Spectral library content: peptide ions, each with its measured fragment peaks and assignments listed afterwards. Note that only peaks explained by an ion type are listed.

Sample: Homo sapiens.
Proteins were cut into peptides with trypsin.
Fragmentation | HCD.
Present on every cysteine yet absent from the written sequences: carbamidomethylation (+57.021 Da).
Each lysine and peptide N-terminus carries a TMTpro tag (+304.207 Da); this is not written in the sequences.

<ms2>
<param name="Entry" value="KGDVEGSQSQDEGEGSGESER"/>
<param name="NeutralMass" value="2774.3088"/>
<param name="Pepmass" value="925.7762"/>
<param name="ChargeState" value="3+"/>
<productMz>175.119 391.192 455.287 504.821 569.342 641.368 705.397 721.311 850.352 870.457 870.958 907.375 908.376 920.107 1018.405 1036.418 1151.443 1279.498 1366.528 1581.636 1866.753 1867.759</productMz>
<ab>41 29 100 15 32 21 29 64 12 18 26 55 56 24 30 76 25 13 26 13 17 22</ab>
<annotation>"y1" "y3" "b3²⁺" "b4²⁺" "b5²⁺" "b7²⁺" "b8²⁺" "y7" "y8" "b11²⁺" "b11²⁺ isotope" "y9" "y9 isotope" "precursor-NH3³⁺" "y10-H2O" "y10" "y11" "y12" "y13" "y15" "y18" "y18 isotope"</annotation>
</ms2>
Match probability: 0.99

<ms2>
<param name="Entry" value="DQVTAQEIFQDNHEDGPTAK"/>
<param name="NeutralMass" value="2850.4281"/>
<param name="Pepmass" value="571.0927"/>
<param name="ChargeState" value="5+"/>
<productMz>110.071 120.081 145.097 173.092 200.103 230.113 240.098 258.108 305.215 329.145 420.242 430.193 451.321 520.305 522.358 548.300 619.373 623.405 647.369 730.405 748.416 749.862 759.468 777.479 819.453 822.899 831.904 832.406 892.504</productMz>
<ab>10 31 15 10 17 5 5 13 9 10 36 5 66 8 39 100 10 13 41 13 14 5 6 9 10 6 6 8 5</ab>
<annotation>"Imm-H" "Imm-F" "internal-TA-CO" "internal-TA" "internal-AQ" "internal-QE-CO" "internal-QE-H2O" "internal-QE" "whole tag" "internal-AQE" "b1" "internal-TAQE" "y1" "a2" "y2" "b2" "a3" "y3" "b3" "b4-H2O" "b4" "y11-NH3²⁺" "y5-H2O" "y5" "b5" "y12-H2O²⁺" "y12²⁺" "y12²⁺ isotope" "y6"</annotation>
</ms2>
Match probability: 0.99

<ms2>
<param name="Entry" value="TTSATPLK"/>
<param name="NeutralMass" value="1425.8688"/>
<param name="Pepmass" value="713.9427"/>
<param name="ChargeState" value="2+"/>
<productMz>305.215 378.268 406.263 451.321 507.307 564.405 576.332 594.343 637.385 647.369 661.457 665.379 704.937 738.432 748.416 762.505 766.427 833.542 920.572 976.567 1021.621</productMz>
<ab>18 4 21 43 11 6 5 19 10 6 100 38 6 11 11 22 60 7 7 12 9</ab>
<annotation>"whole tag" "a1" "b1" "y1" "b2" "y2" "b3-H2O" "b3" "a4" "b4-H2O" "y3" "b4" "precursor-H2O²⁺" "a5" "b5-H2O" "y4" "b5" "y5" "y6" "b7" "y7"</annotation>
</ms2>
Match probability: 0.99

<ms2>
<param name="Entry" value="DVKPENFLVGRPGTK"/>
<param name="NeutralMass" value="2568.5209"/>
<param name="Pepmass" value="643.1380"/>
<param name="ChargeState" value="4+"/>
<productMz>120.081 305.216 420.242 451.322 476.311 519.310 589.359 646.380 706.444 719.915 720.414 809.966 810.467 1618.926 1619.927</productMz>
<ab>40 70 73 100 69 26 24 35 93 32 39 48 60 48 69</ab>
<annotation>"Imm-F" "whole tag" "b1" "y1" "b3²⁺" "b2" "b5²⁺" "b6²⁺" "y4" "b7²⁺" "b7²⁺ isotope" "y12²⁺" "y12²⁺ isotope" "y12" "y12 isotope"</annotation>
</ms2>
Match probability: 0.99